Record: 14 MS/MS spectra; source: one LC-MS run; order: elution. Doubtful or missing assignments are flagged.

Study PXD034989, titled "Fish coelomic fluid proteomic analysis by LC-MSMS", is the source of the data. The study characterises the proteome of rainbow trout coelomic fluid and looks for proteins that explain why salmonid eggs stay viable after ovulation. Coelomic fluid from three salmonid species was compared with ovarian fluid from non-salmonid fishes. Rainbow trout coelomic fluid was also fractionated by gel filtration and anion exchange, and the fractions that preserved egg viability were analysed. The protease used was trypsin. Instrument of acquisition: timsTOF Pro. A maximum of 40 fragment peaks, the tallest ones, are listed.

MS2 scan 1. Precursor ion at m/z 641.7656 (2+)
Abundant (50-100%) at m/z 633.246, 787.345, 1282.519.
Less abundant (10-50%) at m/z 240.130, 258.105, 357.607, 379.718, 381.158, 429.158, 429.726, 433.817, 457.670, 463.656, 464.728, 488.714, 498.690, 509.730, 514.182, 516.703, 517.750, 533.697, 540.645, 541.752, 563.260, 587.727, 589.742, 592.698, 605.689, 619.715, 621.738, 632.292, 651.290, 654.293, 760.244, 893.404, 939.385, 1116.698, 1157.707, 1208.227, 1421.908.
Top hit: SC[+57.0215]TFHSC[+57.0215]QQK (good, 90%)
Fragment matches:
- 563.260: y4
- 787.345: y6
- 633.246: b5
- 632.292: y5-H2O
- 509.730: y8-NH3²⁺
- 589.742: y9-NH3²⁺

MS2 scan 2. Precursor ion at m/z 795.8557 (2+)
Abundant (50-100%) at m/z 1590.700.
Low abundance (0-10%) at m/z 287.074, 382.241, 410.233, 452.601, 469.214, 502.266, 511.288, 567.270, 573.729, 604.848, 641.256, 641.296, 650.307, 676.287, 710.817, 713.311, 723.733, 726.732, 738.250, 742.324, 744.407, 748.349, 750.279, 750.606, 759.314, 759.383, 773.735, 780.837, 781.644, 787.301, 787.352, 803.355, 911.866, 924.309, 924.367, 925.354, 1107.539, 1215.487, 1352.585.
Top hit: [-17.0265]-QKGIEQGSC[+57.0215]EDASAK (good, 90%)
Fragment matches:
- 924.367: y9
- 676.287: y13²⁺
- 410.233: b4
- 1215.487: b11
- 650.307: b6-NH3
- 787.352: p-NH3²⁺
- 1590.700: p

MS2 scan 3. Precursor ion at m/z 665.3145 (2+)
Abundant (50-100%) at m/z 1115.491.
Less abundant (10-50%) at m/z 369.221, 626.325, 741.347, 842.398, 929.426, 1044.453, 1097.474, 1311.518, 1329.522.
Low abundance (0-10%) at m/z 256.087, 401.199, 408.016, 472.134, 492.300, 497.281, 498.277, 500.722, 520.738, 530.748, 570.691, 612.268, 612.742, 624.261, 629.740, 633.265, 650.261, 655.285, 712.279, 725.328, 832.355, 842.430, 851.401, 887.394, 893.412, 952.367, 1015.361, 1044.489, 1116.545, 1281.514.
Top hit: TLWPAAC[+57.0215]EEPR (good, 90%)
Fragment matches:
- 832.355: y7
- 1115.491: y9
- 498.277: b4
- 929.426: b8
- 1097.474: y9-H2O

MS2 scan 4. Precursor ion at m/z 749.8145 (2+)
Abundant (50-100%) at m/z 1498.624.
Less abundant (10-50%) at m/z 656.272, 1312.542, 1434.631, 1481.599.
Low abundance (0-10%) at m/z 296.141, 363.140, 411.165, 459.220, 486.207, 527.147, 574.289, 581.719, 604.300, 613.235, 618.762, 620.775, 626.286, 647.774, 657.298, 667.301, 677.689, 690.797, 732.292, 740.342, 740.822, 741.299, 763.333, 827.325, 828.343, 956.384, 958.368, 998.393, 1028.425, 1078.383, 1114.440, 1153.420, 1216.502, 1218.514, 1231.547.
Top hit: WPTSAEC[+57.0215]SSM[+15.9949]QAK (firm, 99%)
Fragment matches:
- 667.301: y6
- 827.325: y7
- 956.384: y8
- 1114.440: y10
- 1312.542: y12
- 1153.420: b10
- 763.333: y7-CH4SO
- 647.774: y12-H2O²⁺
- 741.299: p-NH3²⁺
- 1498.624: p

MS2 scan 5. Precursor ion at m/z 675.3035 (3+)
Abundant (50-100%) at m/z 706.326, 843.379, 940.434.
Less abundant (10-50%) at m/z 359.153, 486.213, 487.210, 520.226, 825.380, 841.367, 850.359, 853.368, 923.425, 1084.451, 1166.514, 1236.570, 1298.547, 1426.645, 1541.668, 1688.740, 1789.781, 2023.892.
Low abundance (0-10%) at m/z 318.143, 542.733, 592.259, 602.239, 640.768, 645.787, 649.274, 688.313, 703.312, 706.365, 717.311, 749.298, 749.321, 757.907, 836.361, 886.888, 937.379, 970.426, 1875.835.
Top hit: FSTFDKDQDPHSVNC[+57.0215]AR (firm, 99%)
Fragment matches:
- 520.226: y4
- 706.326: y6
- 843.379: y7
- 940.434: y8
- 592.259: y10²⁺
- 1298.547: y11
- 1426.645: y12
- 1541.668: y13
- 1688.740: y14
- 1789.781: y15
- 841.367: b7
- 1084.451: b9
- 542.733: b9²⁺
- 688.313: y6-H2O
- 825.380: y7-H2O
- 640.768: y11-H2O²⁺
- 836.361: y14-NH3²⁺
- 886.888: y15-NH3²⁺
- 318.143: b3-H2O
- 2023.892: p
- 359.153: internal DKD
- 487.210: internal DKDQ

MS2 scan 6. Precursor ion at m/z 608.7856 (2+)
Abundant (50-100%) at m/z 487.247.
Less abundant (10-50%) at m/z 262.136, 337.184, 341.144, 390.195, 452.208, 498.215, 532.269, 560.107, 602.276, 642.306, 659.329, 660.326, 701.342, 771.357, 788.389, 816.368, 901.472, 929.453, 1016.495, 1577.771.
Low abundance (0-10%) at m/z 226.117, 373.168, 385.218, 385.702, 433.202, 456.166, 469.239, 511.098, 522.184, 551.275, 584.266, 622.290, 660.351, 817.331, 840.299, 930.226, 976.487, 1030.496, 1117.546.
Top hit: EGTLDVDPQDK (firm, 99%)
Fragment matches:
- 262.136: y2
- 390.195: y3
- 487.247: y4
- 602.276: y5
- 701.342: y6
- 816.368: y7
- 929.453: y8
- 1030.496: y9
- 373.168: y3-NH3
- 469.239: y4-H2O
- 584.266: y5-H2O
- 498.215: b5-H2O
- 226.117: internal PQ
- 341.144: internal DPQ
- 456.166: internal DPQD
Likely also present: VTDLQQVEER, 2+, precursor 608.81. Ions: y3 433.202, y4 532.269, y5 660.326, y6 788.389, y7 901.472, y8 1016.495, y9 1117.546

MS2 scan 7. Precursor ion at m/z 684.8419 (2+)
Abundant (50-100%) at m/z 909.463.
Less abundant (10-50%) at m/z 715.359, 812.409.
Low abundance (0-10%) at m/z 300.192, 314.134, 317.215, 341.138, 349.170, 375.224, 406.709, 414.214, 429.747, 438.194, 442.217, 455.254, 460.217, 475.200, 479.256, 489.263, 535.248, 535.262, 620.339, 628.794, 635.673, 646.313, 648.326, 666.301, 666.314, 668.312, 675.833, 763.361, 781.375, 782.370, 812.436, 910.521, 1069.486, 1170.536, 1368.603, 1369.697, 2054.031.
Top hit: VVTC[+57.0215]PPPENIDK (firm, 99%)
Fragment matches:
- 375.224: y3
- 489.263: y4
- 715.359: y6
- 812.409: y7
- 406.709: y7²⁺
- 909.463: y8
- 1069.486: y9
- 535.248: y9²⁺
- 1170.536: y10
- 300.192: b3
- 460.217: b4
- 442.217: b4-H2O
- 675.833: p-H2O²⁺
- 438.194: internal PPEN
- 648.326: internal PPPENI
- 666.301: internal PPENID

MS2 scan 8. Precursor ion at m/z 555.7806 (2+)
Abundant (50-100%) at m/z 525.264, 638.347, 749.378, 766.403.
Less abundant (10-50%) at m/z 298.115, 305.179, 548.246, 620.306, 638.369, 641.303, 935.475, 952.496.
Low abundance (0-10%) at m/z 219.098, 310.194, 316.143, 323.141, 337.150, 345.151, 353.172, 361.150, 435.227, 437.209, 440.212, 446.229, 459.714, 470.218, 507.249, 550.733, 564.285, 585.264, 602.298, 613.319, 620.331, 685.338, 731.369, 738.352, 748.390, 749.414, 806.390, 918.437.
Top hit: SAWQLGYTGK (firm, 99%)
Fragment matches:
- 305.179: y3
- 525.264: y5
- 638.347: y6
- 766.403: y7
- 952.496: y8
- 345.151: b3
- 806.390: b7
- 507.249: y5-H2O
- 620.331: y6-H2O
- 748.390: y7-H2O
- 749.378: y7-NH3

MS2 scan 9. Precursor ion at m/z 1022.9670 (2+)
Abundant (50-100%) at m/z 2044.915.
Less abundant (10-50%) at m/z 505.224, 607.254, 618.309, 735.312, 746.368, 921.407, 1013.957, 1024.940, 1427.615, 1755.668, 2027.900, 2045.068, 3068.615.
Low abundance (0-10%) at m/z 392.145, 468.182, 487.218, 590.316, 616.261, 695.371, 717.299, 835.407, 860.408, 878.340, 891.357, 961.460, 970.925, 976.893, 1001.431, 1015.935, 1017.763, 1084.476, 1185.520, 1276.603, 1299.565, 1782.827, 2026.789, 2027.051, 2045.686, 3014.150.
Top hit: FDELLQNTYSVQSEEDK (firm, 99%)
Fragment matches:
- 607.254: y5
- 735.312: y6
- 921.407: y8
- 1084.476: y9
- 1185.520: y10
- 1299.565: y11
- 1427.615: y12
- 1782.827: y15
- 392.145: b3
- 505.224: b4
- 618.309: b5
- 746.368: b6
- 860.408: b7
- 961.460: b8
- 717.299: y6-H2O
- 487.218: b4-H2O
- 590.316: a5
- 1013.957: p-H2O²⁺
- 2044.915: p

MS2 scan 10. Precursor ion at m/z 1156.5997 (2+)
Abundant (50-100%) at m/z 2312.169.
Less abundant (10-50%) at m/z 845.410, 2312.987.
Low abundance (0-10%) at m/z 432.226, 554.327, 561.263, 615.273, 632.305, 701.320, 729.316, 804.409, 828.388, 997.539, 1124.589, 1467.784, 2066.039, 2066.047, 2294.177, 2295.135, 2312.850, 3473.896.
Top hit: FVNAEANVPILM[+15.9949]QSLDNPVPK (good, 90%)
Fragment matches:
- 554.327: y5
- 997.539: y9
- 1467.784: y13
- 2066.047: y19
- 432.226: b4
- 561.263: b5
- 632.305: b6
- 845.410: b8
- 615.273: b6-NH3
- 729.316: b7-NH3
- 828.388: b8-NH3

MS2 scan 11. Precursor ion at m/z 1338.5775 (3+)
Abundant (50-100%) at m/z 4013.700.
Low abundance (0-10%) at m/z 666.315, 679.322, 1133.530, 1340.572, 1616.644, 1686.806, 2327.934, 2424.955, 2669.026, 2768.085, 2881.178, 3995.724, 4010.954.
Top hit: EAQHVTPTDDGSYFDSEEDGFPEDVLPEVEGASTSEK (tentative, 60%) or something unlisted (tentative, 40%)
Fragment matches:
- 679.322: y7
- 1133.530: y11
- 1686.806: y16
- 666.315: b6
- 2327.934: b21
- 2424.955: b22
- 2669.026: b24
- 2768.085: b25
- 2881.178: b26
- 4013.700: p

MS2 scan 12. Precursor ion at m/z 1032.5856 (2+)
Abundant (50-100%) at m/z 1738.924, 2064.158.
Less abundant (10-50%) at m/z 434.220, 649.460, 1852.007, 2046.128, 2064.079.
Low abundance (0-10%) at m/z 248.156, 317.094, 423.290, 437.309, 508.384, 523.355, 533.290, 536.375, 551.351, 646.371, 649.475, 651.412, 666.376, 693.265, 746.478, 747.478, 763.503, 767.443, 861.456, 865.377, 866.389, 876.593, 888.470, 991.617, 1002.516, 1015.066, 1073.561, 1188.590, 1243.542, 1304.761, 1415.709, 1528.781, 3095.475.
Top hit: IVLPILNLDANQNLVADTK (firm, 99%)
Fragment matches:
- 248.156: y2
- 434.220: y4
- 533.290: y5
- 646.371: y6
- 888.470: y8
- 1002.516: y9
- 1073.561: y10
- 1188.590: y11
- 1415.709: y13
- 1528.781: y14
- 1738.924: y16
- 1852.007: y17
- 423.290: b4
- 536.375: b5
- 649.460: b6
- 763.503: b7
- 876.593: b8
- 991.617: b9
- 1304.761: b12
- 861.456: y16-NH3²⁺
- 746.478: b7-NH3
- 508.384: a5
- 2064.158: p
- 437.309: internal LPIL
- 551.351: internal PILNL
- 666.376: internal PILNLD

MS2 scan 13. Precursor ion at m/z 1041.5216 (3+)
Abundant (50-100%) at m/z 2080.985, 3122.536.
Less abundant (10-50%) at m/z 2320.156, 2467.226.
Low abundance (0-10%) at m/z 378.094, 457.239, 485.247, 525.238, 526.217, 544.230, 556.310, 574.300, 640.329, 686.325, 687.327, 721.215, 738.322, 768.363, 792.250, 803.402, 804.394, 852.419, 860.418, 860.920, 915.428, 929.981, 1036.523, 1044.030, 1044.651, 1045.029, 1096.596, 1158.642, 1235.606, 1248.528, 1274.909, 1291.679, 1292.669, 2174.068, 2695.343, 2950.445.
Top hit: TAAGQNIFFSPLGISTALSMLSTGASGETHR (tentative, 60%) or something unlisted (tentative, 40%)
Fragment matches:
- 686.325: y6
- 915.428: y9
- 2320.156: y23
- 2467.226: y24
- 2950.445: y29
- 803.402: b8
- 525.238: b6-H2O
- 3122.536: p
Likely also present: DM[+15.9949]DPDMAMVLINYVYFK, 2+, precursor 1040.97. Ions: b3 378.094, y4 556.310, b6 721.215, b7 792.250, b11 1248.528

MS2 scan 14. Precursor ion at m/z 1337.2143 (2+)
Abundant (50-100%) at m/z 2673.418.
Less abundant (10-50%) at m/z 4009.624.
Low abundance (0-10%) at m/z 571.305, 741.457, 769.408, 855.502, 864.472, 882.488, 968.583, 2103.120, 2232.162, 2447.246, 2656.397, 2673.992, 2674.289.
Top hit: LISQEPTLPSDFMFVINPVTGVIR (good, 90%)
Fragment matches:
- 741.457: y7
- 855.502: y8
- 968.583: y9
- 2103.120: y19
- 2232.162: y20
- 2447.246: y22
- 571.305: b5
- 769.408: b7
- 882.488: b8
- 864.472: b8-H2O
- 2673.418: p